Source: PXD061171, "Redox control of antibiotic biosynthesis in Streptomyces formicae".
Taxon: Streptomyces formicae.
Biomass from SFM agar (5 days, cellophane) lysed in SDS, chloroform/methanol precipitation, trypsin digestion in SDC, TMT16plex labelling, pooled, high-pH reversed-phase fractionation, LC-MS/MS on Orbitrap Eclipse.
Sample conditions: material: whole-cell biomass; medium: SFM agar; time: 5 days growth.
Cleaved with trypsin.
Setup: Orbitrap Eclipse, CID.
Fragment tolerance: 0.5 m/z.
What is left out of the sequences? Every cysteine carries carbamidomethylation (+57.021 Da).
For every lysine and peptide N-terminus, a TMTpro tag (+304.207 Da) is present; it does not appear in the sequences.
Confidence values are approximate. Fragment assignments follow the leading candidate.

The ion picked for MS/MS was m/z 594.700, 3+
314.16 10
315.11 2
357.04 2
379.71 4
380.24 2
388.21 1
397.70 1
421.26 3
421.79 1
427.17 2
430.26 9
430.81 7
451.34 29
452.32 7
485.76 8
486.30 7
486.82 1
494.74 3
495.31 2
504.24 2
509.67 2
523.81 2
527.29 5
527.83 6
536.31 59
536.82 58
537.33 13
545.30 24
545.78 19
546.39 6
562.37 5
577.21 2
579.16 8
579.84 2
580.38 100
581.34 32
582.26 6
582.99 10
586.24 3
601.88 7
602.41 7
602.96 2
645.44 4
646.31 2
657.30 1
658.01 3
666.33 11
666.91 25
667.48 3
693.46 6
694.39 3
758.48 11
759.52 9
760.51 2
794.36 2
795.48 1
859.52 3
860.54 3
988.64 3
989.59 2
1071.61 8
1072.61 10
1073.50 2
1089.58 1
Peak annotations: 430.26 b6^2, 451.34 y1, 452.32 y1+i, 536.31 b8-18^2, 545.30 b8^2, 562.37 y2-18, 580.38 y2, 581.34 y2+i, 601.88 b9^2, 645.44 b4, 646.31 b4+i, 666.33 b10^2, 693.46 y3, 694.39 y3+i, 758.48 b5, 859.52 b6, 988.64 b7, 989.59 b7+i, 1071.61 b8-18
Peptide: GVALLTETIEK (0.99)
Calculated mass: 1781.0795 Da; Cleavages seen: 7 of 10; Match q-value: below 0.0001